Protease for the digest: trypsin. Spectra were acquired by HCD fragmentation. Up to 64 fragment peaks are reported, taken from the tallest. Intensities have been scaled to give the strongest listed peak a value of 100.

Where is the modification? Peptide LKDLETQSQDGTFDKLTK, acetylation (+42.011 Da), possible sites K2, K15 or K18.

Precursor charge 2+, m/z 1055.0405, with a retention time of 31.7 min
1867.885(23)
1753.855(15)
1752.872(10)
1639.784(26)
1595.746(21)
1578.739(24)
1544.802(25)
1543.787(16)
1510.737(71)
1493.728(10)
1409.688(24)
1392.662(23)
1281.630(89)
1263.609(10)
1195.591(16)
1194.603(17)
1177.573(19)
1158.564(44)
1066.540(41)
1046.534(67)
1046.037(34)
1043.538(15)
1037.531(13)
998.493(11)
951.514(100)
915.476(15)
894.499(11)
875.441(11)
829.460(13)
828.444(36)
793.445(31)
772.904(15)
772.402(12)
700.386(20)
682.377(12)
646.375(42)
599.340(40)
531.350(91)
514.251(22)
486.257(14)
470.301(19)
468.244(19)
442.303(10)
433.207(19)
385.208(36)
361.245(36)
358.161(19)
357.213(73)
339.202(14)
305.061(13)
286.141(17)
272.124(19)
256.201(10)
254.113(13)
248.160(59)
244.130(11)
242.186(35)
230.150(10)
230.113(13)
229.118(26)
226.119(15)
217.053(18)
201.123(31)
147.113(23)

The site that agrees with y1 at 147.113, y2 at 248.160 and y3 at 361.245 is K15 and not K18. Checked against y4 at 531.350, y8 at 951.514 and y11 at 1281.630: K15 fits, no fit for K2. K15 is the modified position, so the peptide reads LKDLETQSQDGTFDK(ac)LTK.

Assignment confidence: strong, 90%
Fragment annotation:
  951.514 y8
  531.350 y4
  1281.630 y11
  357.213 b3
  1510.737 y13
  1046.534 precursor-NH3 2+
  248.160 y2
  1158.564 b10
  646.375 y5
  1066.540 y9
  599.340 b5
  828.444 b7
  361.245 y3
  242.186 b2
  1046.037 precursor-H2O 2+
  793.445 y6
  201.123 internal DL-CO
  229.118 internal DL
  1639.784 y14
  1409.688 y12
  1578.739 b14
  147.113 y1
  1392.662 y12-NH3
  1867.885 y16
  700.386 b6
  358.161 internal DLE
  433.207 internal FDK(ac)
  470.301 b4
  1177.573 y10-NH3
  1194.603 y10
  286.141 internal DK(ac)
  915.476 b8
  1043.538 b9
  486.257 internal KDLE
  339.202 b3-H2O
  230.113 internal TQ
  682.377 b6-H2O
  998.493 y17 2+
  244.130 internal KD
  894.499 y7
  442.303 a4
  230.150 y2-H2O
  1752.872 y15
  1263.609 y11-H2O